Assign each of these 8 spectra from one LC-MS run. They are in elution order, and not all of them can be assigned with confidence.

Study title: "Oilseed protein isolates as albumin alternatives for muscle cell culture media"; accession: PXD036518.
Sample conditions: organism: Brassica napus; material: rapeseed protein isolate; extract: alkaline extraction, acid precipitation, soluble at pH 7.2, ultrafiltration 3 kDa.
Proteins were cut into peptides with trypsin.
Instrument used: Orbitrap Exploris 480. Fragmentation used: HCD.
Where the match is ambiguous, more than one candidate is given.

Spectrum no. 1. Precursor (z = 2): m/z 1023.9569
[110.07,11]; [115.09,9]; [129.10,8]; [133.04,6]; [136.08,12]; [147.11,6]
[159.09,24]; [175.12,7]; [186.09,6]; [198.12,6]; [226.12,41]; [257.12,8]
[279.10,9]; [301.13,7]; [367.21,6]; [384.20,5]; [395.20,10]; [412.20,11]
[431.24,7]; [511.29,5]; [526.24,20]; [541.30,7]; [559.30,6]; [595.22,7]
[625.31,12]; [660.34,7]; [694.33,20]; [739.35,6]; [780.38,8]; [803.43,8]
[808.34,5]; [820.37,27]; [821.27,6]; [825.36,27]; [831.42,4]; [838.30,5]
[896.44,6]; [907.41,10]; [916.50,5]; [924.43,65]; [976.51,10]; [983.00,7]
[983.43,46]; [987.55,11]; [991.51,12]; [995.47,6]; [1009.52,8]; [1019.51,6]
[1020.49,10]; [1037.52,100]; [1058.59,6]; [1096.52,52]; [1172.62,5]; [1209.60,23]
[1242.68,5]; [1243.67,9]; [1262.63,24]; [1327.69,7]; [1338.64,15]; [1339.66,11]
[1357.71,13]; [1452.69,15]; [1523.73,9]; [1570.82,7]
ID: YN(+0.98)MNANEILYC(+57.02)TQGQAR (confidence 95%)
Modifications: deamidation on N2 and carbamidomethylation on C11; Elemental formula: C85H131N25O30S2; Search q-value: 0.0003
Peak annotations: 133.04 (Imm-C(cam)); 136.08 (Imm-Y); 175.12 (y1); 257.12 (internal GQA); 279.10 (b2); 431.24 (y4); 559.30 (y5); 595.22 (b5); 660.34 (y6); 820.37 (y7); 821.27 (b7-NH3); 838.30 (b7); 983.43 (y8); 1096.52 (y9); 1209.60 (y10); 1338.64 (y11); 1452.69 (y12); 1523.73 (y13)

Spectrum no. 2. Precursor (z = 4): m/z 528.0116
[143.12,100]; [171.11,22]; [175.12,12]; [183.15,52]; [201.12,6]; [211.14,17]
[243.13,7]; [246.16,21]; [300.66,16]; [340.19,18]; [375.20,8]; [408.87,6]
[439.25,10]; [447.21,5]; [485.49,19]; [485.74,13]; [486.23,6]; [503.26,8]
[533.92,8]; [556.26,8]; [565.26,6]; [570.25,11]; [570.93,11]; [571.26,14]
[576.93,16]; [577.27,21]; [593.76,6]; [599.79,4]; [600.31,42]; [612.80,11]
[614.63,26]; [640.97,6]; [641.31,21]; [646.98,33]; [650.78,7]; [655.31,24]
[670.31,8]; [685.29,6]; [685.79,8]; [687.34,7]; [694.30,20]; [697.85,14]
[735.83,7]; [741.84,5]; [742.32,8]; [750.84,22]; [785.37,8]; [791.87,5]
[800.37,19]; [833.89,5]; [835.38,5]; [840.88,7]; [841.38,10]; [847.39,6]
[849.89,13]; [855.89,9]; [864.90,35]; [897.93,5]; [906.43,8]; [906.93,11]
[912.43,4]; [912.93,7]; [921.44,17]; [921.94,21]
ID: none found

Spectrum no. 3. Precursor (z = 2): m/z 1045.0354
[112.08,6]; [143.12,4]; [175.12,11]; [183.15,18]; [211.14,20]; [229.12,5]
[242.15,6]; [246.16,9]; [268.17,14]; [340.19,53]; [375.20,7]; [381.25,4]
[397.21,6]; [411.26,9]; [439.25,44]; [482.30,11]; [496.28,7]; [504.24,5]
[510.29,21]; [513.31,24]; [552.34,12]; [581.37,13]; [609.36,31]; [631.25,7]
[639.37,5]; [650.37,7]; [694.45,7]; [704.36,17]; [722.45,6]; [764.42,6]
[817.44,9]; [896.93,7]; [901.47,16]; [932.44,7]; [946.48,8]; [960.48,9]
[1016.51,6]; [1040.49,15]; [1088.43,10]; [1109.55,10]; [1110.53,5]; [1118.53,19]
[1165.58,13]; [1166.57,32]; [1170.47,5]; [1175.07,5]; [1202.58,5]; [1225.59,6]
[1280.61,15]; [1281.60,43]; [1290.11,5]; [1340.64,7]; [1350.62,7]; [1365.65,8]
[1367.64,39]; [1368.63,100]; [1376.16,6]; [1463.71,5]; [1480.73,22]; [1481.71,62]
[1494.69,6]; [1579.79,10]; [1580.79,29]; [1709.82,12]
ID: GLPLEVISNGYQ(+0.98)ISLEEAR (confidence 90%)
Modifications: deamidation on Q12; Elemental formula: C92H149N23O32; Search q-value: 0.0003
Peak annotations: 143.12 (a2); 175.12 (y1); 246.16 (y2); 268.17 (b3); 340.19 (internal PLE); 375.20 (y3); 381.25 (b4); 439.25 (internal PLEV); 482.30 (a5); 504.24 (y4); 510.29 (b5); 552.34 (internal PLEVI); 581.37 (a6); 609.36 (b6); 639.37 (internal PLEVIS); 694.45 (a7); 704.36 (y6); 722.45 (b7); 817.44 (y7); 946.48 (y8); 1109.55 (y9); 1166.57 (y10); 1280.61 (y11); 1350.62 (y12-NH3); 1367.64 (y12); 1463.71 (y13-NH3); 1480.73 (y13); 1579.79 (y14)

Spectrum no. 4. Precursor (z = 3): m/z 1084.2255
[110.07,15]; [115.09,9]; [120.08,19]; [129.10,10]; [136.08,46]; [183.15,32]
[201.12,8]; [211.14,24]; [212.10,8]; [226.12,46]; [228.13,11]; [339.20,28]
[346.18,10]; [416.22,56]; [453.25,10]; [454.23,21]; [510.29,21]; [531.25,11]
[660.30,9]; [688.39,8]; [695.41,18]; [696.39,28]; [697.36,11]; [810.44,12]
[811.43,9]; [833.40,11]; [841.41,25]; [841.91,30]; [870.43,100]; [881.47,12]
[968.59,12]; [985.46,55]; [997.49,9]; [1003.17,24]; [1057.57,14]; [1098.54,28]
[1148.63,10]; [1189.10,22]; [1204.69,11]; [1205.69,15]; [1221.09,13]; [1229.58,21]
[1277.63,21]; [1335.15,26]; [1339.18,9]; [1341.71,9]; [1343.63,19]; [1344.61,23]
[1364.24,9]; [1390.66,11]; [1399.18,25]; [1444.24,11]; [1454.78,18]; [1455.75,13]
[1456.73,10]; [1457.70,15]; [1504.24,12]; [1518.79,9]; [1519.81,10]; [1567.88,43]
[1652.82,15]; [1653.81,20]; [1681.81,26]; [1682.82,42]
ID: VTYPIIADPNKEIIPQLNM(+15.99)VDPIEN(+0.98)GPSR (confidence 90%)
Modifications: oxidation on M19 and deamidation on N25; Elemental formula: C144H232N36O47S; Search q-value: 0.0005
Peak annotations: 136.08 (Imm-Y); 201.12 (b2); 339.20 (internal IPQ); 346.18 (b3-H2O); 416.22 (y4); 453.25 (internal PQLN); 510.29 (internal PIIAD); 531.25 (y5); 660.30 (y6); 695.41 (internal PNKEII); 833.40 (y15-H2O²⁺); 870.43 (y8); 985.46 (y9); 1339.18 (y24²⁺); 1341.71 (b12); 1444.24 (y26²⁺); 1454.78 (b13); 1567.88 (b14)

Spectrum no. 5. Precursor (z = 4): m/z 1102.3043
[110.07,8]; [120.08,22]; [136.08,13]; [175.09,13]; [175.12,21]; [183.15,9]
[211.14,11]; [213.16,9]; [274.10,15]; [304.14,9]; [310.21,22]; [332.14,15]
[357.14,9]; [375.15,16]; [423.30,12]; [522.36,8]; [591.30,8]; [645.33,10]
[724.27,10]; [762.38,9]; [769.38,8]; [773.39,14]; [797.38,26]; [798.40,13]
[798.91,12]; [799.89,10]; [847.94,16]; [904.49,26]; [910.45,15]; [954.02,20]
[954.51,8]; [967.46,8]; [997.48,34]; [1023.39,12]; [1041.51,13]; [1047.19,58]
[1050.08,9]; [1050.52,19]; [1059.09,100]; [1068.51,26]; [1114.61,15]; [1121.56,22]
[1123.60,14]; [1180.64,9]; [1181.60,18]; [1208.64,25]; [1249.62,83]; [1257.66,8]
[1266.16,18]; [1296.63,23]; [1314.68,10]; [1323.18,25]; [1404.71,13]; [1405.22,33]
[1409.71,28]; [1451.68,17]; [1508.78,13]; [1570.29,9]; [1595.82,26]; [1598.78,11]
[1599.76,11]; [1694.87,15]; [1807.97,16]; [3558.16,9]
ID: TGDTIATHPGVAQW(+15.99)FYNDGNQPLVIVSVLDLASHQNQLDR (confidence 75%)
Peak annotations: 110.07 (Imm-H); 120.08 (Imm-F); 136.08 (Imm-Y); 175.12 (y1); 183.15 (internal PL-CO); 211.14 (internal PL); 213.16 (internal LV); 274.10 (b3); 310.21 (internal PLV); 357.14 (b4-H2O); 375.15 (b4); 423.30 (internal PLVI); 522.36 (internal PLVIV); 591.30 (y10²⁺); 645.33 (y5); 769.38 (a8); 773.39 (y6); 797.38 (b8); 799.89 (b15²⁺); 847.94 (y15²⁺); 904.49 (y16²⁺); 910.45 (y7); 954.02 (y17²⁺); 997.48 (y8); 1050.08 (y19-H2O²⁺); 1050.52 (b11); 1059.09 (y19²⁺); 1068.51 (y9); 1114.61 (y20-NH3²⁺); 1121.56 (b12); 1181.60 (y10); 1208.64 (y22²⁺); 1249.62 (b13); 1257.66 (y23-NH3²⁺); 1266.16 (y23²⁺); 1296.63 (y11); 1314.68 (y24-NH3²⁺); 1323.18 (y24²⁺); 1404.71 (y25²⁺); 1405.22 (y25²⁺ iso1); 1409.71 (y12); 1451.68 (b14); 1508.78 (y13); 1570.29 (y27-H2O²⁺); 1595.82 (y14); 1694.87 (y15); 1807.97 (y16)

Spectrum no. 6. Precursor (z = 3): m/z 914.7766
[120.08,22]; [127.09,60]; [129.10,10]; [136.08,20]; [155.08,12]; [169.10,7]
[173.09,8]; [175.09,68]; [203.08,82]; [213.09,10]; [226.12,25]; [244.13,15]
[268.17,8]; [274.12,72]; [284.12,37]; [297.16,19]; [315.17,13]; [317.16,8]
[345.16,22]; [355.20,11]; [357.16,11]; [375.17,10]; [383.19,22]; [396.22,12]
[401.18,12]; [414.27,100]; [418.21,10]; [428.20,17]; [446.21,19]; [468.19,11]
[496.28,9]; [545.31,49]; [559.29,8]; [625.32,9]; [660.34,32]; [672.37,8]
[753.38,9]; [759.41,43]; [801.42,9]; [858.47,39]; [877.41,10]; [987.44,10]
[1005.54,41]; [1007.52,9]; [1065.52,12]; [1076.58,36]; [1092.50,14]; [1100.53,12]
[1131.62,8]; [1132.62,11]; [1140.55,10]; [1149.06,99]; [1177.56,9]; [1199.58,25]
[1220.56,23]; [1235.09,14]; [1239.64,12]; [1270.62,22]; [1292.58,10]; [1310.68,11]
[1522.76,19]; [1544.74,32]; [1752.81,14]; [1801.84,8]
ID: AMAATPADVIEQPDAYAFVVDMPGIK, carrying a sodium ion in place of a proton (+21.982 Da) at an undetermined site (confidence 90%)
Protein: (rape) hypothetical protein (DARMORV10_A10P25740.1, I7DDY9)
Peak annotations: 120.08 (Imm-F); 127.09 (internal PG-CO); 129.10 (y1-H2O); 136.08 (Imm-Y); 155.08 (internal PG); 169.10 (internal PA); 173.09 (internal AT); 175.09 (a2); 203.08 (b2); 213.09 (internal PD); 226.12 (internal QP); 244.13 (internal AAT); 268.17 (internal PGI); 274.12 (b3); 284.12 (internal PAD); 317.16 (a4); 345.16 (b4); 375.17 (internal MAAT); 383.19 (internal PADV); 414.27 (y4); 418.21 (a5); 428.20 (b5-H2O); 446.21 (b5); 496.28 (internal PADVI); 545.31 (y5); 660.34 (y6); 759.41 (y7); 858.47 (y8); 1005.54 (y9); 1076.58 (y10); 1092.50 (b11); 1100.53 (y20²⁺); 1140.55 (y21-NH3²⁺); 1149.06 (y21²⁺); 1199.58 (y22²⁺); 1220.56 (b12); 1235.09 (y23²⁺); 1239.64 (y11); 1270.62 (y24²⁺); 1310.68 (y12); 1522.76 (y14); 1801.84 (y16)

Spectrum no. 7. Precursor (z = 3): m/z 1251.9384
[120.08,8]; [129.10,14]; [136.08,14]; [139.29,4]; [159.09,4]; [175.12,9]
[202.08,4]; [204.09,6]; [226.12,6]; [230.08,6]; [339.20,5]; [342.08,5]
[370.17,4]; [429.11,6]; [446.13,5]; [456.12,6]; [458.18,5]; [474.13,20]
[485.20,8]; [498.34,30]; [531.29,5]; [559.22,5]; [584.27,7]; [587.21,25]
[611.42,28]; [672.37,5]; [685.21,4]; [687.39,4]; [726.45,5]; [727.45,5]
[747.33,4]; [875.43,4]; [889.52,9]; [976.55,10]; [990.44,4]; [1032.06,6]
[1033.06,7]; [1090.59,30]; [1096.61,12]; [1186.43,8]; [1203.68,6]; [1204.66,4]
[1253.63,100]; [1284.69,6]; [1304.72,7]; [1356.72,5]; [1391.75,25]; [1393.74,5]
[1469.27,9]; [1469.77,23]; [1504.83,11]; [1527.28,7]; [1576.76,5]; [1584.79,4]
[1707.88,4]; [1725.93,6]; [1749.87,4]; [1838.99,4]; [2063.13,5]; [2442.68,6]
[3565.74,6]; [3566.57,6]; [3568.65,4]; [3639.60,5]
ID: C(+57.02)TDN(-17.03)LDDPSNADVYKPQLGYISTLNSYDLPILR (confidence 45%)
Peak annotations: 136.08 (Imm-Y); 175.12 (y1); 202.08 (internal SN); 226.12 (internal PQ); 339.20 (internal PQL); 370.17 (internal PSNA); 446.13 (a4); 456.12 (b4-H2O); 474.13 (b4); 485.20 (internal PSNAD); 498.34 (y4); 559.22 (a5); 584.27 (internal PSNADV); 587.21 (b5); 611.42 (y5); 672.37 (internal PQLGYI); 685.21 (b6-NH3); 726.45 (y6); 889.52 (y7); 976.55 (y8); 1032.06 (y18²⁺); 1090.59 (y9); 1186.43 (b11); 1203.68 (y10); 1284.69 (y22²⁺); 1304.72 (y11); 1391.75 (y12); 1469.27 (y26²⁺); 1469.77 (y26²⁺ iso1); 1504.83 (y13); 1707.88 (y15-NH3); 2063.13 (y18)

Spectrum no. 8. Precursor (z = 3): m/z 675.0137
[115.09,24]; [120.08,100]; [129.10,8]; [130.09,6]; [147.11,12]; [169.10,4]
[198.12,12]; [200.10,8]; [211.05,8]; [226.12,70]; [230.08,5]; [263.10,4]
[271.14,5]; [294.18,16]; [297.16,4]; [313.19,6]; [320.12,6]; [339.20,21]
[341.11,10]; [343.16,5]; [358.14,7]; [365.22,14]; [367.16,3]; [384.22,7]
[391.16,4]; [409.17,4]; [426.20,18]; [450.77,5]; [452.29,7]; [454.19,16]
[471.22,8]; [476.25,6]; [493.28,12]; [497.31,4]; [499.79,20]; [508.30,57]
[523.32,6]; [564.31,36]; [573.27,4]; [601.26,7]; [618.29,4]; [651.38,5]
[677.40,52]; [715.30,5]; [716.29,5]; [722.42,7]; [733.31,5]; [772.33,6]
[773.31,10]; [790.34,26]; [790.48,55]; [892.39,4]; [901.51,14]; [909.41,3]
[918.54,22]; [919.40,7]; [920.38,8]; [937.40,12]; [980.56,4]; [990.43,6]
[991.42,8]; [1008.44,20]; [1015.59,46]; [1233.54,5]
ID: QN(+0.98)NIFN(+0.98)GFAPQILAQAFK (confidence 55%); alternatively QNN(+0.98)IFN(+0.98)GFAPQILAQAFK (confidence 40%)
Peak annotations (top candidate): 120.08 (Imm-F); 129.10 (y1-H2O); 130.09 (y1-NH3); 147.11 (y1); 169.10 (internal AP); 198.12 (internal PQ-CO); 200.10 (internal AQ); 226.12 (internal PQ); 230.08 (internal N(+0.98)N); 263.10 (internal FN(+0.98)); 271.14 (internal AQA); 294.18 (y2); 297.16 (internal APQ); 313.19 (internal LAQ); 320.12 (internal FN(+0.98)G); 339.20 (y6²⁺); 341.11 (b3-NH3); 343.16 (internal N(+0.98)NI); 358.14 (b3); 365.22 (y3); 384.22 (internal LAQA); 391.16 (internal N(+0.98)GFA); 452.29 (internal PQIL); 454.19 (b4-NH3); 471.22 (b4); 476.25 (y4-NH3); 493.28 (y4); 499.79 (y9-NH3²⁺); 508.30 (y9²⁺); 523.32 (internal PQILA); 564.31 (y5); 601.26 (b5-NH3); 618.29 (b5); 651.38 (internal PQILAQ); 677.40 (y6); 715.30 (b6-H2O); 716.29 (b6-NH3); 733.31 (b6); 772.33 (b7-H2O); 773.31 (b7-NH3); 790.34 (b7); 790.48 (y7); 901.51 (y8-NH3); 909.41 (a8); 918.54 (y8); 919.40 (b8-H2O); 920.38 (b8-NH3); 937.40 (b8); 990.43 (b9-H2O); 991.42 (b9-NH3); 1008.44 (b9); 1015.59 (y9); 1233.54 (b11)